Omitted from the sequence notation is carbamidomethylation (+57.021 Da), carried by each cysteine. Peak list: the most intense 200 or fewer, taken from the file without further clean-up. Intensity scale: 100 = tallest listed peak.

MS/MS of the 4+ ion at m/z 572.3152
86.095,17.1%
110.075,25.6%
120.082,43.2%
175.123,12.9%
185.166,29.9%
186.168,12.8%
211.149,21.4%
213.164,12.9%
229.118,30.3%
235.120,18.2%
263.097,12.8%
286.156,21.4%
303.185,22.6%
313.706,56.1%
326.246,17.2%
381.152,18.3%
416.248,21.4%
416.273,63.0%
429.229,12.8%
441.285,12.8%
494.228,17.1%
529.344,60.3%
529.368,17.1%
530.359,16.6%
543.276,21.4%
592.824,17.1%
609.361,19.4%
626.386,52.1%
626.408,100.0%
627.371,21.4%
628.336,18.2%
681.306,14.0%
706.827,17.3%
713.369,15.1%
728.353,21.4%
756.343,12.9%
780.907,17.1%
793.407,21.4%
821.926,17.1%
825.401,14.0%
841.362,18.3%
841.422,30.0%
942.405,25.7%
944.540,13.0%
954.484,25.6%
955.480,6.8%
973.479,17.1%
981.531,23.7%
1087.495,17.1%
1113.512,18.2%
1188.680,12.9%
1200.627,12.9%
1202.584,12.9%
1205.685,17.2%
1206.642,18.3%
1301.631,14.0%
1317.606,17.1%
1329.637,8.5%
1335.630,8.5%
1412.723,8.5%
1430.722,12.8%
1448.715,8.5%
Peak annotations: {"175.123": "y1 +R", "303.185": "y2 +Q", "529.344": "y4 +LI", "626.408": "y5 +P", "313.706": "y5^2", "1205.685": "y10", "793.407": "y13^2 +DQH", "213.164": "b2 +VL", "326.246": "b3 +L", "1412.723": "b12", "286.156": "y2-17", "609.361": "y5-17", "944.540": "y8-17", "841.422": "y14-17^2", "821.926": "b14-18^2", "185.166": "a2", "381.152": "DQH internal", "86.095": "imm. L/I", "110.075": "imm. H", "120.082": "imm. F"}
Peptide call: VLLDFLDQHPFSFTPLIQR, fairly high
Modifications: none; Elemental formula: C109H164N26O28; Theoretical neutral mass: 2285.2208 Da; Precursor error: +4.7 ppm; Intensity explained: 42%; Protein match: Importin-11 (IPO11, Q9UI26); Residues: 276-294; Protein's organism: Homo sapiens; Order taken from the database: V1-L2, D4-L6, D7-H9, P10-S12, F13-T14

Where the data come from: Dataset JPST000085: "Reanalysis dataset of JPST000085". Organism of origin: Homo sapiens. Sample conditions: strain: 585A1 induced pluripotent stem cell line; material: cells. Protease: trypsin. The data come from TripleTOF 5600.